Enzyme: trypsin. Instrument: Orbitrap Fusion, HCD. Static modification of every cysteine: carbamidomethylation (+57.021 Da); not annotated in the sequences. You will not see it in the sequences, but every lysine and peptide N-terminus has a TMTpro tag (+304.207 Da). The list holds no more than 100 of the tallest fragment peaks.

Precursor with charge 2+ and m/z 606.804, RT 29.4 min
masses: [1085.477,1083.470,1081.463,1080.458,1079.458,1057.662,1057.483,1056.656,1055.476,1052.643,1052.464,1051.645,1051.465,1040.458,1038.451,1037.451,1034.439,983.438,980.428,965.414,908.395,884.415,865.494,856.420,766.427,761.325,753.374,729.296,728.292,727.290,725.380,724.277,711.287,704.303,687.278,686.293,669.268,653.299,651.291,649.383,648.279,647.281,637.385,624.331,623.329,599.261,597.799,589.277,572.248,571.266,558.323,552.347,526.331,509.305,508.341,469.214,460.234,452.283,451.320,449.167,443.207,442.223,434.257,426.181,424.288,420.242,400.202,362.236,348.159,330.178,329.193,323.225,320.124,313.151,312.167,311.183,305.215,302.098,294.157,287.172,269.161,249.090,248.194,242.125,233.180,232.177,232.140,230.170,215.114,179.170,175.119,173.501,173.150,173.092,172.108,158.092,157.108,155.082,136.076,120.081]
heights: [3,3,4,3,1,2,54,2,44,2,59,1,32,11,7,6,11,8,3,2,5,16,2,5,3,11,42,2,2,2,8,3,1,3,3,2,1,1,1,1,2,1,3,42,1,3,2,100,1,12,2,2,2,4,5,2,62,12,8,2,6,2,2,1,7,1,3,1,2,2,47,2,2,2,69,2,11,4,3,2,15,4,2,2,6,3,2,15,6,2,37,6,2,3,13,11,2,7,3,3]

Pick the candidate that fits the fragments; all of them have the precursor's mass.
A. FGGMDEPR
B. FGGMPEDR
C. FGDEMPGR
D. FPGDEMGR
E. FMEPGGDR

Candidate C, FGDEMPGR. b and y ions matched: 6 for A, 6 for B, 12 for C, 4 for D and 3 for E.

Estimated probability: 0.99
Fragment ions: 120.08 imm F, 155.08 int. PG, 157.11 y1-H2O, 158.09 y1-NH3, 175.12 y1, 215.11 y2-NH3, 232.14 y2, 302.10 int. GDE, 305.22 whole tag, 311.18 y3-H2O, 312.17 y3-NH3, 329.19 y3, 424.29 a1, 442.22 y4-H2O, 443.21 y4-NH3, 452.28 b1, 460.23 y4, 509.31 b2, 571.27 y5-H2O, 572.25 y5-NH3, 589.28 y5, 597.80 precursor-H2O++, 624.33 b3, 686.29 y6-H2O, 687.28 y6-NH3, 704.30 y6, 725.38 a4, 753.37 b4, 761.33 y7, 856.42 a5, 884.42 b5